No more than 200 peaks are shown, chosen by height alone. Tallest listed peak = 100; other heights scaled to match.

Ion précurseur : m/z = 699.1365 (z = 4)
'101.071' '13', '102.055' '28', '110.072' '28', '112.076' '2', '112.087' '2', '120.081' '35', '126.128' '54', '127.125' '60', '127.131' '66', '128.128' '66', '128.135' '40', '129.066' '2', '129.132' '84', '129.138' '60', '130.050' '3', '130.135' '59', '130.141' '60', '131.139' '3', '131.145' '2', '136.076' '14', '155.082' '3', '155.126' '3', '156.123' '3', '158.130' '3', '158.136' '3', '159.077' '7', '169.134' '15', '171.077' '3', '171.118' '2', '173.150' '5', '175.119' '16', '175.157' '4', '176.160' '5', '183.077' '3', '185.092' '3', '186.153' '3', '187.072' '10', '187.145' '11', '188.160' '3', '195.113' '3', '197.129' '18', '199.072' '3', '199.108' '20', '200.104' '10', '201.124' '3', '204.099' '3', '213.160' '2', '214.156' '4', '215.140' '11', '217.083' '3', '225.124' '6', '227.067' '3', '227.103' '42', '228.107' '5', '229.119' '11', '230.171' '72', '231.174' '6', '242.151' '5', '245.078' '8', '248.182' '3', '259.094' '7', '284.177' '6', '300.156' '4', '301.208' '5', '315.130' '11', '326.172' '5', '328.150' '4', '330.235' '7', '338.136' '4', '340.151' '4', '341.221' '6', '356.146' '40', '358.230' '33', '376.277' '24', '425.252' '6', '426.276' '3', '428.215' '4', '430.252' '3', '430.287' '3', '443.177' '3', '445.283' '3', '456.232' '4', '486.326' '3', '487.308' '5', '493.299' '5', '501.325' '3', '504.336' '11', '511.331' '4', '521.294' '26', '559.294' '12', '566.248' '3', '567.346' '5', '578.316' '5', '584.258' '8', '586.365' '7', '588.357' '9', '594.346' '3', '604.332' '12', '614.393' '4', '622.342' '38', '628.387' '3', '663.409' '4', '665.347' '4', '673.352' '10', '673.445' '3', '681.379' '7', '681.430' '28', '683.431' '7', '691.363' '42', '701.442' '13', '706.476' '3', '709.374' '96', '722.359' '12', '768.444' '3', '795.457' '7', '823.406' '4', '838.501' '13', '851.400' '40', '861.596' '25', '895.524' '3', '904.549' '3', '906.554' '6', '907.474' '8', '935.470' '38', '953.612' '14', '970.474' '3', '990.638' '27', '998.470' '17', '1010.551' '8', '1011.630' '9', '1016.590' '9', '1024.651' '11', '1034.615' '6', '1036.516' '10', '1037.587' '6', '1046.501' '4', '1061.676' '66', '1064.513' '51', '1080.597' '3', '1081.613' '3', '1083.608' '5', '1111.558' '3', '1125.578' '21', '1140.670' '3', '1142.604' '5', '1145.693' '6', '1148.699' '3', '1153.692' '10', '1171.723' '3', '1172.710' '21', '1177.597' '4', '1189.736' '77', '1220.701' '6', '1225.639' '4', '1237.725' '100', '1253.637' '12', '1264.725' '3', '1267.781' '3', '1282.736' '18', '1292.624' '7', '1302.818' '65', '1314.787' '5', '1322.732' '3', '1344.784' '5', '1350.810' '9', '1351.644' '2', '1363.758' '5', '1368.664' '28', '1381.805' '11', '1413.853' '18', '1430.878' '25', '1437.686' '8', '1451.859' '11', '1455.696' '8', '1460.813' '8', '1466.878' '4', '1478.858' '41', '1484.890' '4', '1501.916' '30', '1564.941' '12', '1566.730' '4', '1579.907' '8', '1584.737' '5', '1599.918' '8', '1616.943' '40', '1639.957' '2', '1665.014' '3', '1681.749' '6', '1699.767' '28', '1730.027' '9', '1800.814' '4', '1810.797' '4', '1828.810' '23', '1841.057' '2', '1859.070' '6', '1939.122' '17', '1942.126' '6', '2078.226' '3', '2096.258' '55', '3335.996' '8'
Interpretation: [+229.1629]-QYTSPEEIDAQLQAEK[+229.1629]QK[+229.1629]
Match probability: 99%
Alternative assignments: nothing close
Mods: a TMT 6/10/11-plex tag on the N-terminus, a TMT 6/10/11-plex tag on K16 and a TMT 6/10/11-plex tag on K18
Elemental formula: C114[13C]12H204N27[15N]3O40
Theoretical neutral mass: 2792.5165 Da
Mass error: +0.2 ppm
Taxon: Homo sapiens
Observed mass: 2792.517 Da
Order taken from the database: P5-E6
Peak annotations:
- 101.07: immonium Q
- 102.06: immonium E
- 126.13: tag reporter
- 127.13: tag reporter
- 127.13: tag reporter
- 128.13: tag reporter
- 128.14: tag reporter
- 129.13: tag reporter
- 129.14: tag reporter
- 130.14: tag reporter
- 130.14: tag reporter
- 131.14: tag reporter
- 131.15: tag reporter
- 136.08: immonium Y
- 159.08: DA-CO internal
- 185.09: SP internal
- 187.07: DA internal
- 199.11: PE-CO internal
- 200.10: AQ internal
- 201.12: ID-CO internal
- 214.16: QL-CO internal
- 227.10: PE internal
- 228.11: PE internal iso1
- 229.12: ID internal
- 230.17: cleaved tag
- 231.17: cleaved tag iso1
- 242.15: QL internal
- 259.09: EE internal
- 300.16: IDA internal
- 315.13: DAQ internal
- 330.24: a1
- 338.14: PEE-H2O internal
- 356.15: PEE internal
- 358.23: b1
- 376.28: y1
- 428.22: IDAQ internal
- 443.18: SPEE internal
- 486.33: y2-H2O
- 487.31: y2-NH3
- 493.30: a2
- 504.34: y2
- 521.29: b2
- 584.26: PEEID internal
- 586.37: y6-H2O^2
- 594.35: a3
- 604.33: b3-H2O
- 622.34: b3
- 681.38: a4
- 691.36: b4-H2O
- 709.37: b4
- 861.60: y3
- 907.47: a6
- 935.47: b6
- 990.64: y4
- 1036.52: a7
- 1046.50: b7-H2O
- 1061.68: y5
- 1064.51: b7
- 1171.72: y6-H2O
- 1172.71: y6-NH3
- 1177.60: b8
- 1189.74: y6
- 1292.62: b9
- 1302.82: y7
- 1413.85: y8-NH3
- 1430.88: y8
- 1484.89: y9-NH3
- 1501.92: y9
- 1599.92: y10-NH3
- 1616.94: y10
- 1730.03: y11
- 1841.06: y12-H2O
- 1859.07: y12

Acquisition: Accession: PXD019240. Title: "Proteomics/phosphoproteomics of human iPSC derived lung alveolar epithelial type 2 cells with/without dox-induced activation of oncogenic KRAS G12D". The sample derives from Homo sapiens. Experimental condition: strain: iPSC line with NKX2-1 GFP and SFTPC tdTomato reporters; material: iPSC-derived alveolar epithelial type 2 cells; genotype: doxycycline-inducible KRAS G12D in AAVS1; extract: whole proteome; tmt mix: doxycycline vs vehicle. The digesting enzyme was trypsin. Note that the instrument was Q Exactive HF-X. Fragment m/z values are singly charged equivalents where a charge could be assigned, and as recorded otherwise.